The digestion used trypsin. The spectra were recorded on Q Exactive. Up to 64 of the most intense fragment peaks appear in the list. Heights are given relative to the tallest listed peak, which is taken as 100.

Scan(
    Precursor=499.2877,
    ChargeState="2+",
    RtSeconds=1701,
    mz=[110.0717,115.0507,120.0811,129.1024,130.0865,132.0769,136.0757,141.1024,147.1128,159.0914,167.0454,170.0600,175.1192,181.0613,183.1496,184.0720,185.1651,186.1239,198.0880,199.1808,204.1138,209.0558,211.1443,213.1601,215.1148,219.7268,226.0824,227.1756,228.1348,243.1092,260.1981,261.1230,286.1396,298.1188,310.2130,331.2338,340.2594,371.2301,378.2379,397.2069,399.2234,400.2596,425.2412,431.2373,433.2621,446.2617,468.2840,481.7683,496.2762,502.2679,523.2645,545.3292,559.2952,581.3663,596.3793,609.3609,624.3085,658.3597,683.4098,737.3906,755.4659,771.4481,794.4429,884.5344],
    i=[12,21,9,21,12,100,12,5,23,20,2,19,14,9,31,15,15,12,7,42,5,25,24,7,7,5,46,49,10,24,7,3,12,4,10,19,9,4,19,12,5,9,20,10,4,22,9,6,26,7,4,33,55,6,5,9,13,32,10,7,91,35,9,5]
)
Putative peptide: NQPIVDALK, high, 99%
Chemical formula: C44H76N12O14 | Mass error: +0.5 ppm | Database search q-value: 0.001 | Neutral mass: 996.561 Da | Peptide ends: one end was not made by the enzyme
Peak annotations: 129.1024 [y1-H2O], 130.0865 [y1-NH3], 147.1128 [y1], 215.1148 [a2], 226.0824 [b2-NH3], 243.1092 [b2], 260.1981 [y2], 286.1396 [internal-VDA], 310.2130 [internal-PIV], 331.2338 [y3], 378.2379 [y7 2+], 399.2234 [internal-IVDA], 425.2412 [internal-PIVD], 433.2621 [y8-H2O 2+], 446.2617 [y4], 496.2762 [internal-PIVDA], 545.3292 [y5], 609.3609 [internal-PIVDAL], 755.4659 [y7]